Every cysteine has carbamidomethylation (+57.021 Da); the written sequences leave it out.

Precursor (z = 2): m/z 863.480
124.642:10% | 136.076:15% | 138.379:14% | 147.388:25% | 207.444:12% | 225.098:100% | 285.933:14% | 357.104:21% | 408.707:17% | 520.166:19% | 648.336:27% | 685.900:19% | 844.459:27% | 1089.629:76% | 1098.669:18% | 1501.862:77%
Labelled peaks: 1089.629 y11, 1501.862 y15, 225.098 b2, 136.076 immonium Y
Proposed peptide: SHPTTIGPGIAVLTAYK
Chance of being right: 60%

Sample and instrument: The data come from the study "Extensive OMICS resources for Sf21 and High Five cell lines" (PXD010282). Organisms in this study: Spodoptera frugiperda and Trichoplusia ni. Sample details: strain: High Five; material: cells; extract: tryptic peptides, high pH reversed-phase prefractionated; method: MaxQuant Andromeda peak list, HCD FTMS. The sample was digested using trypsin. Charge deconvolution was applied to those fragments whose charge was readable.